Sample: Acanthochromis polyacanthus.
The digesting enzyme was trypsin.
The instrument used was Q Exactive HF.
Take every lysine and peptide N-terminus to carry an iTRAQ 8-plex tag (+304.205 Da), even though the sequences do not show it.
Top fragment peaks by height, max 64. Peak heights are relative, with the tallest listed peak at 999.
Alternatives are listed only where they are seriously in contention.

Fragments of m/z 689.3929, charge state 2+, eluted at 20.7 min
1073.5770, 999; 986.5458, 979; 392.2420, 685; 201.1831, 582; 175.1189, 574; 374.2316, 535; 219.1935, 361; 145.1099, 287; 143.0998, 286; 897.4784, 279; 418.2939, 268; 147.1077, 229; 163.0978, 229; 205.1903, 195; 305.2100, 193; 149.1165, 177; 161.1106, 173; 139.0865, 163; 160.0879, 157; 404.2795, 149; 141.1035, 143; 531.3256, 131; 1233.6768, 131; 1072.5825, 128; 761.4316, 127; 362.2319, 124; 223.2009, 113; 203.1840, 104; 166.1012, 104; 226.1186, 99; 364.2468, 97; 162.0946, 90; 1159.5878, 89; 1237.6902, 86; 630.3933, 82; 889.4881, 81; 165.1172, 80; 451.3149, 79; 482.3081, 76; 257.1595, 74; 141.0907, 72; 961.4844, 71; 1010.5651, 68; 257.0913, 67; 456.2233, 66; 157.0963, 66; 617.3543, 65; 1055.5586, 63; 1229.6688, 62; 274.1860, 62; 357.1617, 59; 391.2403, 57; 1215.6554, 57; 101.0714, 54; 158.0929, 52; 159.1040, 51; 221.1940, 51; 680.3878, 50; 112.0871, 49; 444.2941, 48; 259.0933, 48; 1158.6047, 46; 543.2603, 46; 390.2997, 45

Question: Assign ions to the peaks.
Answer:
- y1, 175.1189
- y2, 274.1860
- y4, 444.2941
- y5, 531.3256
- y6, 630.3933
- y7, 761.4316
- y8, 889.4881
- y9, 986.5458
- b1, 392.2420
- b3, 617.3543
- y1-NH3, 158.0929
- y2-NH3, 257.1595
- a1, 364.2468
- prec-H2O^2, 680.3878
- int. PQM, 357.1617
- int. PQMV, 456.2233
- int. PQMVS, 543.2603
- imm(Q), 101.0714
- imm(R-NH3), 112.0871
- intact tag, 305.2100

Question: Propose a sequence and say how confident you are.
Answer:
  SPQMVSAVVR, probability 99%